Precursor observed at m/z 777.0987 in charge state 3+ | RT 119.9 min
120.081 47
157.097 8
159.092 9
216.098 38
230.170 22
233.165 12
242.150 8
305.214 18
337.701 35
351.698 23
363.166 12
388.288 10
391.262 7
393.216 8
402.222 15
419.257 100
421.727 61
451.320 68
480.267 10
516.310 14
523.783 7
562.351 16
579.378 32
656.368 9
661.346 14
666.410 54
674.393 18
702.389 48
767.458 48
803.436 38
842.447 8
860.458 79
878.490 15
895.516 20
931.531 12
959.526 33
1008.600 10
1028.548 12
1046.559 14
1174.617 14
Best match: [TMTpro]-NPWTGVSQFLQTSQK[TMTpro] (confidence 99%)
PTMs: a TMTpro tag on the N-terminus and a TMTpro tag on K15
Elemental formula: C93[13C]14H167N23[15N]4O30
Theoretical neutral mass: 2328.2723 Da
Precursor mass error: +0.8 ppm
Protein match: Ethanolamine-phosphate cytidylyltransferase (PCYT2, Q99447)
Location: 185-199
Organism: Homo sapiens
Observed mass: 2328.274 Da
Order taken from the database: none
Fragment annotation: 120.081 F immonium, 157.097 GV internal, 159.092 W immonium, 216.098 SQ internal, 242.150 LQ internal, 305.214 intact tag, 363.166 SQF internal, 391.262 a1, 419.257 b1, 451.320 y1, 516.310 b2, 562.351 y2-17, 579.378 y2, 666.410 y3, 674.393 a3, 702.389 b3, 767.458 y4, 803.436 b4, 842.447 b5-18, 860.458 b5, 878.490 y5-17, 895.516 y5, 931.531 a6, 959.526 b6, 1008.600 y6, 1028.548 b7-18, 1046.559 b7, 1174.617 b8

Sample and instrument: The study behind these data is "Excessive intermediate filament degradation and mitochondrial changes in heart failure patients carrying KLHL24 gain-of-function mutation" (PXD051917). Sample from Homo sapiens. The enzyme used for digestion was trypsin. Mass spectrometer: Orbitrap Exploris 480. Fragmentation method: HCD.